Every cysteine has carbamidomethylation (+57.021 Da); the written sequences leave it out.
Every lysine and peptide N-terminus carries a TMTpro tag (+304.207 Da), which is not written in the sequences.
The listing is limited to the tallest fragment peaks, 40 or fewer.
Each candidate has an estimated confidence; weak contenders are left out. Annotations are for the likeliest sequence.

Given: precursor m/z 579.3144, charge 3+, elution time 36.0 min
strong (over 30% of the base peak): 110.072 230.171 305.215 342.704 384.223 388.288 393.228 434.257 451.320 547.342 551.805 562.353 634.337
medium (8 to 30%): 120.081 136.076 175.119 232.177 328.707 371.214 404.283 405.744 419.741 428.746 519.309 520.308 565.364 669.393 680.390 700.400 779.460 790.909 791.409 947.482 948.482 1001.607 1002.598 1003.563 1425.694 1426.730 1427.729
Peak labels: immonium Y at 136.08; tag ion at 305.22; b1 at 404.28; y1 at 451.32; b2 at 519.31; y6++ at 551.81; b3 at 634.34; y3 at 669.39
Assignment: VDDNRYSMK
Confidence: very high, 99%
Monoisotopic mass: 1734.9220 Da | Share of listed intensity explained: 23% | Order taken from the database: N4-Y6, S7-M8

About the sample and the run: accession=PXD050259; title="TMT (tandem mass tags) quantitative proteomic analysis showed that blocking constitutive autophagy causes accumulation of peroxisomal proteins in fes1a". Origin (species): Arabidopsis thaliana. The sample: material: seedlings; medium: MS solid medium. The protease here was trypsin. Spectra were acquired by HCD fragmentation; the instrument was Q Exactive HF.